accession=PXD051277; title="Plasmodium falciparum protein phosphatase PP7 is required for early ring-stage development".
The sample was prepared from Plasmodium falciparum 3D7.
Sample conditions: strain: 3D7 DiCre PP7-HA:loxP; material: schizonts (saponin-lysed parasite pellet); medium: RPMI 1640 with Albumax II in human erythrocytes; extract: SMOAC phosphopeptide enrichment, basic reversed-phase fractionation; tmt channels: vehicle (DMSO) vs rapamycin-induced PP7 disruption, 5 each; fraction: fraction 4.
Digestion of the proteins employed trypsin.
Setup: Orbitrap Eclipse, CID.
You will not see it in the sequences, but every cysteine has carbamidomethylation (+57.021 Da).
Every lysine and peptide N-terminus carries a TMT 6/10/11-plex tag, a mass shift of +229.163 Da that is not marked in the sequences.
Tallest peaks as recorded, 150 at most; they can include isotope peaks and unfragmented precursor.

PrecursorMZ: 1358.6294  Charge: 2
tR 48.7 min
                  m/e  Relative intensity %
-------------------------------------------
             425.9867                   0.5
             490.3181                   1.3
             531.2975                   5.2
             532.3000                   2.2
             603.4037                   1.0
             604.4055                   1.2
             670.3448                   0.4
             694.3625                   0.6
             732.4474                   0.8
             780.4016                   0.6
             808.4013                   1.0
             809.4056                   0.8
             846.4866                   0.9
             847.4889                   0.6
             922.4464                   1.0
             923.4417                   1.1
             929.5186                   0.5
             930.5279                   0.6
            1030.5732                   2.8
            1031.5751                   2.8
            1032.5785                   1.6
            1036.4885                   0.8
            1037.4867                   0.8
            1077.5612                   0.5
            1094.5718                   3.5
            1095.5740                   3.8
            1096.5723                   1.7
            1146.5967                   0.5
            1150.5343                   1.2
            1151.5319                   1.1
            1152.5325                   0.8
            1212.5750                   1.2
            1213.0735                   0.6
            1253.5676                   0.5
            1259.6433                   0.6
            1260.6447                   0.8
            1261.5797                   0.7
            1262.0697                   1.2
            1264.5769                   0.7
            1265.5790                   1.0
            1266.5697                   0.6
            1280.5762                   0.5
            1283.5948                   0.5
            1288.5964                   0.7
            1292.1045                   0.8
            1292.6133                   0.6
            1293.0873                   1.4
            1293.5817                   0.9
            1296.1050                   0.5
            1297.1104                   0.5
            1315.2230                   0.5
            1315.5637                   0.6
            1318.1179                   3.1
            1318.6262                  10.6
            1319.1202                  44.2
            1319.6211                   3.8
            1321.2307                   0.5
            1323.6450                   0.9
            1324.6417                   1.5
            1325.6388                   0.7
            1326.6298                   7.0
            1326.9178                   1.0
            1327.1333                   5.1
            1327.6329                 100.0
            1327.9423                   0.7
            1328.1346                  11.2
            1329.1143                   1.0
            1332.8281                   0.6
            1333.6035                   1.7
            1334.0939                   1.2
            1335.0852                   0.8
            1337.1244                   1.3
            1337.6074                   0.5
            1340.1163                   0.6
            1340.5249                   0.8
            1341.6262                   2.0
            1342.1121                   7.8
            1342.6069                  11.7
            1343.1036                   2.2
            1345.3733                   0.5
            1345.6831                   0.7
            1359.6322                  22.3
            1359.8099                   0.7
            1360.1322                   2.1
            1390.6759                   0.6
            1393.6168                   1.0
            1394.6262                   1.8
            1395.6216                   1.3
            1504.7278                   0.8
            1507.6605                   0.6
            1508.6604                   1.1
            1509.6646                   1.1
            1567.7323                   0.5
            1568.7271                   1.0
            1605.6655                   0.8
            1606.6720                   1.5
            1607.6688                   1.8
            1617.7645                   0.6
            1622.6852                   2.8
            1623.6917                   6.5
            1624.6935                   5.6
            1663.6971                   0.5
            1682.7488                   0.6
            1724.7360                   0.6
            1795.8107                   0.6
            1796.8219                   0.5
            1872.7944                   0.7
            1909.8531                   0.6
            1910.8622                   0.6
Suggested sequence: SVDYNNNNNENDTM(ox)NEINK
Assignment confidence: 0.90
Share of listed intensity explained: 17% | Backbone bonds with an ion: 14 of 18 | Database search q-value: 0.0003 | From protein: Methionine aminopeptidase 1b (METAP1b, Q8IJP2) | Location: 49-67 | Organism: Plasmodium falciparum | Neutral mass: 2715.244 Da | Order not shown by the fragments: S1-D3, T13-M14, N18-K19
Fragment assignments: 490.3181 -> y_2, 531.2975 -> b_3, 532.3000 -> b_3 M+1, 603.4037 -> y_3, 694.3625 -> b_4, 732.4474 -> y_4, 808.4013 -> b_5, 809.4056 -> b_5 M+1, 846.4866 -> y_5, 847.4889 -> y_5 M+1, 922.4464 -> b_6, 923.4417 -> b_6 M+1, 929.5186 -> y_6-CH4SO, 1030.5732 -> y_7-CH4SO, 1031.5751 -> y_7-CH4SO M+1, 1032.5785 -> y_7-CH4SO M+2, 1036.4885 -> b_7, 1037.4867 -> b_7 M+1, 1094.5718 -> y_7, 1095.5740 -> y_7 M+1, 1096.5723 -> y_7 M+2, 1150.5343 -> b_8, 1151.5319 -> b_8 M+1, 1152.5325 -> b_8 M+2, 1259.6433 -> y_9-CH4SO, 1260.6447 -> y_9-CH4SO M+1, 1264.5769 -> b_9, 1265.5790 -> b_9 M+1, 1323.6450 -> y_9, 1326.6298 -> p-CH4SO²⁺, 1327.1333 -> p-CH4SO²⁺ M+1, 1393.6168 -> b_10, 1507.6605 -> b_11, 1605.6655 -> b_12-NH3, 1622.6852 -> b_12